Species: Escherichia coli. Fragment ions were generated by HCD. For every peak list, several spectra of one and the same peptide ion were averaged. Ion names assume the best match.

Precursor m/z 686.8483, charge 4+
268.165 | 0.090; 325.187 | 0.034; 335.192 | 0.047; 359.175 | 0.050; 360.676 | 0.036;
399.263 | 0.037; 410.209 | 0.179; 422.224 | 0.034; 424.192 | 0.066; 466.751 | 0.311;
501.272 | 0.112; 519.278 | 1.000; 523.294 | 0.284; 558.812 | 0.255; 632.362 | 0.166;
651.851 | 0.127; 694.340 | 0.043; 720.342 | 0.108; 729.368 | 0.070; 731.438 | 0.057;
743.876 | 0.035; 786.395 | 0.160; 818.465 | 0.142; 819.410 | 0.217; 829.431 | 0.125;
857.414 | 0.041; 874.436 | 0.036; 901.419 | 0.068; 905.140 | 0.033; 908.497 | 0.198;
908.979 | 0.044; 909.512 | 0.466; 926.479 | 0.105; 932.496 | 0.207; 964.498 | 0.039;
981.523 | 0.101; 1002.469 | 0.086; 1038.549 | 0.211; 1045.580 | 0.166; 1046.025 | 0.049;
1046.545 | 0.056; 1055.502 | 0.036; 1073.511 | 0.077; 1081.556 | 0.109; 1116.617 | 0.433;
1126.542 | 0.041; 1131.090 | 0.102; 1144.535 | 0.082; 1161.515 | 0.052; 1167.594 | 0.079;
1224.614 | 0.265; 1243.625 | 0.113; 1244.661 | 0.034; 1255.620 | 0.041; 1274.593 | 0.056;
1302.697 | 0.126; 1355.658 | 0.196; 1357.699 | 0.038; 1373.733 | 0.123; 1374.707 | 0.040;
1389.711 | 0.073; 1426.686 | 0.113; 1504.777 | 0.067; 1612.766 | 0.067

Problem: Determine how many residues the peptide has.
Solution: Its length is 26 residues.

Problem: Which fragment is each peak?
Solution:
* 335.192 = y3
* 360.676 = b7^2
* 410.209 = b8^2
* 422.224 = y4
* 424.192 = b4
* 466.751 = b9^2
* 501.272 = y5-H2O
* 519.278 = y5
* 523.294 = b10^2
* 558.812 = b11^2
* 632.362 = y6
* 651.851 = b12^2
* 720.342 = b7
* 818.465 = y8
* 819.410 = b8
* 932.496 = b9
* 964.498 = y9-NH3
* 981.523 = y9
* 1038.549 = y10
* 1045.580 = b10
* 1116.617 = b11
* 1167.594 = y11
* 1224.614 = y12
* 1302.697 = b12
* 1373.733 = b13

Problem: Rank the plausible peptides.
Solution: HNATPAQVILAWAM(ox)GEGYSVIPSSTK (fairly confident); alternatively HNATPAQVILAW(ox)AMGEGYSVIPSSTK (doubtful)